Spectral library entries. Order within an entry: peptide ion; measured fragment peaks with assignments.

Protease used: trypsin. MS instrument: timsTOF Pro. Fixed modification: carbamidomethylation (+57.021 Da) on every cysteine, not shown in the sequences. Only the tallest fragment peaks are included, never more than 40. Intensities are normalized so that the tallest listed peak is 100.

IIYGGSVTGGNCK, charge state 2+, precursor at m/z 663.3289
226.117;2.8
227.173;2.8 (b2+)
431.195;3.1 (y9-H2O++)
439.192;3.1
464.209;2.9
478.224;3.2
485.639;2.8
492.683;2.6
495.094;2.9
512.194;2.6
522.211;2.6
531.267;23.4
534.691;2.8
535.226;17.5 (y5+)
607.768;2.7
614.189;4.1
617.257;3.1
619.249;3.7 (y6-NH3+)
636.274;47.5 (y6+)
636.298;3.6
711.324;4.3
735.348;9.6 (y7+)
768.334;6.0
795.336;6.1
822.369;8.9 (y8+)
832.306;3.3
855.374;5.3
879.393;14.9 (y9+)
926.422;6.3
936.418;41.1 (y10+)
937.450;2.9
1064.435;3.5
1081.454;8.6 (y11-H2O+)
1099.477;100.0 (y11+)
1161.473;4.8
1200.648;2.8
1212.579;3.9 (y12+)
1213.575;5.3 (y12+ isotope)
1215.527;5.1
1326.612;9.7
ID confidence: 99%

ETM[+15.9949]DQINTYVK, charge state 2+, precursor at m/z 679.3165
342.110;35.4
360.118;18.8 (b3-H2O+)
379.159;7.9 (NTY internal)
391.125;7.2 (M[+15.9949]DQ internal)
409.242;17.4 (y3+)
422.199;7.5
429.142;9.6
475.147;26.6 (b4-H2O+)
478.229;6.5 (NTYV internal)
492.175;23.3 (TM[+15.9949]DQ internal)
510.290;25.3 (y4+)
532.272;7.1
539.208;10.2
585.196;7.6
603.203;34.3 (b5-H2O+)
606.326;9.6 (y5-H2O+)
621.213;8.3 (b5+)
624.331;100.0 (y5+)
629.307;7.1
629.802;16.7
635.298;6.9
638.311;7.0
652.288;8.7
670.306;7.4 (precursor-H2O++)
688.294;6.4
716.291;12.3 (b6-H2O+)
737.419;65.2 (y6+)
747.400;6.5
848.450;13.2 (y7-NH3+)
849.441;10.7
865.475;33.1 (y7+)
963.479;15.2 (y8-NH3+)
980.499;61.7 (y8+)
1063.541;24.1 (y9-CH4SO+)
1109.499;17.8
1127.535;36.4 (y9+)
1147.563;9.7
1275.618;19.6
1339.575;18.5
1339.599;16.2
ID confidence: 99%

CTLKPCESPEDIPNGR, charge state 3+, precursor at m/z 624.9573
262.082;4.6 (b2+)
342.127;14.6 (PED internal)
357.156;15.9 (b3-H2O+)
357.170;4.1
364.065;3.8
364.566;5.0
375.168;10.7 (b3+)
425.189;3.9
426.209;4.2 (y4-NH3+)
429.157;10.3
431.197;3.9
440.709;4.1 (y8-NH3++)
443.235;55.2 (y4+)
443.254;4.9
456.706;4.4
457.158;4.1
470.704;7.4
474.165;8.6 (PCES internal)
479.705;10.1 (b8-H2O++)
556.314;35.2 (y5+)
590.294;5.0
602.259;5.5
603.327;3.9
630.317;4.2
671.346;31.1 (y6+)
782.377;15.2 (y7-H2O+)
790.334;6.9
800.389;28.5 (y7+)
815.281;5.7
828.361;10.5
841.448;4.9
865.350;4.6
889.388;18.4 (b7+)
897.442;100.0 (y8+)
958.411;12.8 (b8-H2O+)
976.421;28.2 (b8+)
1317.543;15.0 (b11+)
1370.601;21.9 (y12+)
1479.697;8.4
1855.825;9.6
ID confidence: 99%

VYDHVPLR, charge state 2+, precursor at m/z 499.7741
226.150;2.8
228.110;3.4
233.089;2.8
236.066;4.5
253.089;24.1
253.161;2.8
264.614;4.1
271.174;2.8 (y2-NH3+)
272.180;3.6
310.219;3.2
316.182;4.7
325.222;3.1
327.177;5.0
338.697;3.0
341.268;3.1
349.234;3.0
352.161;10.0 (DHV internal)
367.243;8.5 (y3-H2O+)
368.227;20.6 (y3-NH3+)
370.238;3.6
380.156;3.0
385.255;99.8 (y3+)
393.190;3.3
398.144;15.9
416.155;35.6 (YDH internal)
467.292;11.5 (y4-NH3+)
468.330;3.1
470.203;3.7
484.323;70.6 (y4+)
487.231;17.7 (a4+)
494.309;4.1
515.224;15.5 (b4+)
579.362;3.1
612.272;3.8
621.381;100.0 (y5+)
719.384;16.8 (y6-NH3+)
732.364;3.1
736.407;56.1 (y6+)
899.465;29.4 (y7+)
900.481;5.9
ID confidence: 99%

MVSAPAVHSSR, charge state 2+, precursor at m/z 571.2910
203.117;2.4
209.139;2.9
243.623;3.0
245.123;2.2 (y2-NH3+)
265.131;2.4
300.132;4.8
300.140;2.2 (b3-H2O+)
336.159;2.1
336.170;2.2
349.179;6.3 (y3+)
368.197;3.0 (y7-H2O++)
377.204;2.4 (y7++)
397.217;2.9
405.222;6.6 (PAVH internal)
428.222;2.4
456.236;3.2 (y9++)
469.215;8.7 (y4-NH3+)
469.231;2.5
486.238;38.8 (b5+)
486.257;3.4
498.304;2.2
505.763;2.9 (y10++)
510.759;4.0
555.293;2.8
563.290;6.6
568.283;4.4 (y5-NH3+)
585.308;12.1 (y5+)
639.312;2.1 (y6-NH3+)
656.344;13.0 (b7+)
658.354;2.9
701.332;2.2
735.382;2.4 (y7-H2O+)
736.367;9.4 (y7-NH3+)
749.406;2.1
753.398;100.0 (y7+)
753.425;8.5
824.434;19.1 (y8+)
893.446;5.2 (y9-H2O+)
911.466;71.8 (y9+)
1010.526;7.8 (y10+)
ID confidence: 99%